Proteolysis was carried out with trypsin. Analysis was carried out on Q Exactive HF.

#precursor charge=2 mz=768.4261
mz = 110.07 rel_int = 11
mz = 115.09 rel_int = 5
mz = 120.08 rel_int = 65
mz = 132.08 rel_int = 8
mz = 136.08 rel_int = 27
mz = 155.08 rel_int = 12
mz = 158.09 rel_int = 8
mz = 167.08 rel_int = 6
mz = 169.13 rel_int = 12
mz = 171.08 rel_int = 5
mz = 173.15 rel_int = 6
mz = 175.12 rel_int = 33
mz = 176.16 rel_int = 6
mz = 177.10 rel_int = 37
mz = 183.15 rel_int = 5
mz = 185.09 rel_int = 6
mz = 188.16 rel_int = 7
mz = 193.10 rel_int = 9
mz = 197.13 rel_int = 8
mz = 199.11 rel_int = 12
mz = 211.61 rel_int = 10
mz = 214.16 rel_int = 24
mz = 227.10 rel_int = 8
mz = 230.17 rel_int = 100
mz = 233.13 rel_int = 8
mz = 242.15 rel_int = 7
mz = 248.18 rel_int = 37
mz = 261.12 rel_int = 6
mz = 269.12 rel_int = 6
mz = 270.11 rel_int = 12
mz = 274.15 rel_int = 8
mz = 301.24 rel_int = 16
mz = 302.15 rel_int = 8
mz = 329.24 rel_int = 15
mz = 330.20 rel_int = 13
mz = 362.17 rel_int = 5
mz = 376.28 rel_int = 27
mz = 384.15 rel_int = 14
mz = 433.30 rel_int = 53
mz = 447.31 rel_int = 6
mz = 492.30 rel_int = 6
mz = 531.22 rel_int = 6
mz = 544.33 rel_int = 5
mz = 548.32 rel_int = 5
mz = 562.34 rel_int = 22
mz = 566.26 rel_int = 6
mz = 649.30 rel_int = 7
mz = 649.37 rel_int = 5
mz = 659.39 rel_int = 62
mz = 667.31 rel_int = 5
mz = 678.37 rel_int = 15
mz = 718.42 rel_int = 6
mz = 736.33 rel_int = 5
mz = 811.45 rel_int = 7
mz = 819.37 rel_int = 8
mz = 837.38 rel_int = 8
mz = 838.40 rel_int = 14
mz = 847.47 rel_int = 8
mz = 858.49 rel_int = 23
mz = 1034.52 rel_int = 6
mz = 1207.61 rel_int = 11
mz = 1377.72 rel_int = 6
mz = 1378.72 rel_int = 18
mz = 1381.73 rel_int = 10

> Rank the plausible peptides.
1) (tmt)-VYADC(cam)PVLLTR [confident]

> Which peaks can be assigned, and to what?
- 136.08: imm. Y
- 158.09: y1-NH3
- 175.12: y1
- 230.17: tag ion
- 301.24: a1
- 329.24: b1
- 492.30: b2
- 678.37: b4
- 838.40: b5
- 858.49: y7
- 1034.52: b7
- 1207.61: y10

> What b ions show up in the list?
b1, b2, b4, b5 and b7.